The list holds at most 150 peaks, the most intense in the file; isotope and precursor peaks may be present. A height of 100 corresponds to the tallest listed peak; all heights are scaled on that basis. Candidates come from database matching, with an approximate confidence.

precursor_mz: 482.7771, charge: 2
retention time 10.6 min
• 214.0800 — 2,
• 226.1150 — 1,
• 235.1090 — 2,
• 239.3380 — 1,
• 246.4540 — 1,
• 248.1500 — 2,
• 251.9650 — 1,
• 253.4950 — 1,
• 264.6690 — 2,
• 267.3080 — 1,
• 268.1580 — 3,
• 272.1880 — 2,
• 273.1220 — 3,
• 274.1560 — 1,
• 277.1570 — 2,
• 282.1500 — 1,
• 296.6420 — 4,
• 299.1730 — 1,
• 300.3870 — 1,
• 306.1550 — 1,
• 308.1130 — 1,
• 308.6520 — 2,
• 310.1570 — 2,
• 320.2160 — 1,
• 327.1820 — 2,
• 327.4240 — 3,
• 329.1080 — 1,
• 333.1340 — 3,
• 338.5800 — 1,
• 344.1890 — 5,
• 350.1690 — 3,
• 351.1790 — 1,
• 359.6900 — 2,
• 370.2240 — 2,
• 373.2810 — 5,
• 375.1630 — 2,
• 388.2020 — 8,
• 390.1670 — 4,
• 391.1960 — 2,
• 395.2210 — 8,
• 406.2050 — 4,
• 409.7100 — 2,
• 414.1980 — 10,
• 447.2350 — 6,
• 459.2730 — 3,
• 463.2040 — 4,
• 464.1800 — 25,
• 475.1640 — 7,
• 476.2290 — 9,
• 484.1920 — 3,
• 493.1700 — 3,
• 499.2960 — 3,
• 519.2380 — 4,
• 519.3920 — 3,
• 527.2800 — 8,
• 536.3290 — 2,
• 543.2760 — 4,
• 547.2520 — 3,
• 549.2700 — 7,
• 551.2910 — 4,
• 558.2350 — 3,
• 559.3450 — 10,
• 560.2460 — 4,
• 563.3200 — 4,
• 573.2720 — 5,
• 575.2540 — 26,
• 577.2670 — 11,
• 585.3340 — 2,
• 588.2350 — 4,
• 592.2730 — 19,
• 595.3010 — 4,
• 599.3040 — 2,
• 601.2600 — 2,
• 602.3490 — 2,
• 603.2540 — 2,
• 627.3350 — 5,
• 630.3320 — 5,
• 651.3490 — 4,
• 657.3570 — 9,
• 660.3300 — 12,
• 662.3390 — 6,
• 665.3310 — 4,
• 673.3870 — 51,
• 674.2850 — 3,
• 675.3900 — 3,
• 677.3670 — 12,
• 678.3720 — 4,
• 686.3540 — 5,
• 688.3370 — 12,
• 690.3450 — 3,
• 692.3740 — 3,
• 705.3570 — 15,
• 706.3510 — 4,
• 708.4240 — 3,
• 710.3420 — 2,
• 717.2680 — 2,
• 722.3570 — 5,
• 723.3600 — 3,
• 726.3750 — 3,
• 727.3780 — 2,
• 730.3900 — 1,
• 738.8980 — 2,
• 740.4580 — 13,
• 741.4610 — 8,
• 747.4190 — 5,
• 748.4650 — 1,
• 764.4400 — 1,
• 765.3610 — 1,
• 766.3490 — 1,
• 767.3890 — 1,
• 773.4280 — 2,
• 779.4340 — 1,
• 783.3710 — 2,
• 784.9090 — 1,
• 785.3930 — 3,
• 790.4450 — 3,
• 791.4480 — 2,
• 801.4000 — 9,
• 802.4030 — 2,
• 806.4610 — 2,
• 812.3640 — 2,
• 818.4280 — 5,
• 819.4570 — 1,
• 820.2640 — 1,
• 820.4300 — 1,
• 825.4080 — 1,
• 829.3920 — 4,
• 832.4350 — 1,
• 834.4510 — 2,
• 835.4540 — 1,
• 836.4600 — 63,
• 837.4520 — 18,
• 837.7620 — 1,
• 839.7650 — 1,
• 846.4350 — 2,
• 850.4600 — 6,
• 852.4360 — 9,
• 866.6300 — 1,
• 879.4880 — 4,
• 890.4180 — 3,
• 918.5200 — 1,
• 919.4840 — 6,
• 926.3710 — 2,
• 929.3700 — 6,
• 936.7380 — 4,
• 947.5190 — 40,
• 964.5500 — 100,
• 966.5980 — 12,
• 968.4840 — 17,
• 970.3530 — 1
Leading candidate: KYNE(cam)LLK (90%)
Modified residues: carbamidomethylation on E4
Precursor error: +0.7 ppm
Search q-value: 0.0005
Organism: Homo sapiens
Observed mass: 963.540 Da
Order not shown by the fragments: L6-K7
Annotation: b2-H2O+ at 274.1560 | b4++ at 296.6420 | y3+ at 373.2810 | b3-H2O+ at 388.2020 | b3+ at 406.2050 | int(NE(cam)L) at 414.1980 | int(YNE(cam)) at 464.1800 | int(NE(cam)LL) at 527.2800 | y4+ at 559.3450 | b4+ at 592.2730 | y5+ at 673.3870 | b5-NH3+ at 688.3370 | b5+ at 705.3570 | y6+ at 836.4600 | precursor+ at 964.5500

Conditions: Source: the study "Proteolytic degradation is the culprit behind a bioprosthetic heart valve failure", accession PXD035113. The biological material was derived from Homo sapiens. Peptides were produced with trypsin as the protease. Instrument | maXis.